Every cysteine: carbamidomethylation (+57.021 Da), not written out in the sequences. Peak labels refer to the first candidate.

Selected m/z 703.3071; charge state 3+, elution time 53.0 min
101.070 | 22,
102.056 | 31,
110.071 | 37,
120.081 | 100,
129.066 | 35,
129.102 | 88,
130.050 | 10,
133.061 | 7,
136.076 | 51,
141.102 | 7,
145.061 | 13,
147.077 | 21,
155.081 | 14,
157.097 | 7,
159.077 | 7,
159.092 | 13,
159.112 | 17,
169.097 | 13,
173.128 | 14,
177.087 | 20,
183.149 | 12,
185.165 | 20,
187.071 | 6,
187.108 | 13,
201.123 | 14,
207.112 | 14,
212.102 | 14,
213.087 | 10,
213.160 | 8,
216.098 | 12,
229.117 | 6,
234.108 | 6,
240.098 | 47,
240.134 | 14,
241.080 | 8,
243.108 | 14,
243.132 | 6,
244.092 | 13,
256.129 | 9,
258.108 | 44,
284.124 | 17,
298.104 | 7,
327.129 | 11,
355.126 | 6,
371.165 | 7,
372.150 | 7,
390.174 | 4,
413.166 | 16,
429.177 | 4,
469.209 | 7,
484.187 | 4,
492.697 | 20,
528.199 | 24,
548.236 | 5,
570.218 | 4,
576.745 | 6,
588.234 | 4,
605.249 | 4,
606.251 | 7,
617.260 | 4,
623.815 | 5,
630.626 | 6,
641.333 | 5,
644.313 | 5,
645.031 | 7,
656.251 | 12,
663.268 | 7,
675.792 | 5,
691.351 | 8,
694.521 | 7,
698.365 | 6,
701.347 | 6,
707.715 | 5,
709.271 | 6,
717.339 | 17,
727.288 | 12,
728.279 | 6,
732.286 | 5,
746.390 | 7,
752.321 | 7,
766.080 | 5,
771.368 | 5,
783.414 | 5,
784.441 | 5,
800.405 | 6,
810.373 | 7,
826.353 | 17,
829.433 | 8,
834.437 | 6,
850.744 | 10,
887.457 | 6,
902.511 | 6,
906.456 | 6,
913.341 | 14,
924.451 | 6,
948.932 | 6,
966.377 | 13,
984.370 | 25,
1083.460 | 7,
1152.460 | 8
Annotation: 177.09 (y2), 234.11 (y3), 548.24 (y6), 605.25 (y7), 752.32 (y8), 258.11 (b2), 1083.46 (b10), 159.08 (y2-H2O), 216.10 (y3-H2O), 240.10 (b2-H2O), 241.08 (b2-NH3), 966.38 (b9-H2O), 102.06 (a1), 243.11 (int. GGQ), 284.12 (int. PGE), 372.15 (int. GGQE), 413.17 (int. PGEE), 656.25 (int. PGEEDQ), 101.07 (Imm-Q), 120.08 (Imm-F)
Best match: EQPGEEDQAVSVSFGGQEGSA
Chance of being right: 90%
Modifications: none; Theoretical neutral mass: 2106.8978 Da; Intensity explained: 31%; Bond coverage: 7 of 20; Species: Mus musculus; Observed mass: 2106.899 Da; Order not shown by the fragments: E1-Q2, P3-V10, S11-S13, G16-E18, S20-A21

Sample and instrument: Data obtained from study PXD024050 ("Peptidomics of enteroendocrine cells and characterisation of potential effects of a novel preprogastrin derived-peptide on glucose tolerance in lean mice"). Derived from Mus musculus. The peptides were not produced by a protease digestion step. MS/MS acquired on Q Exactive.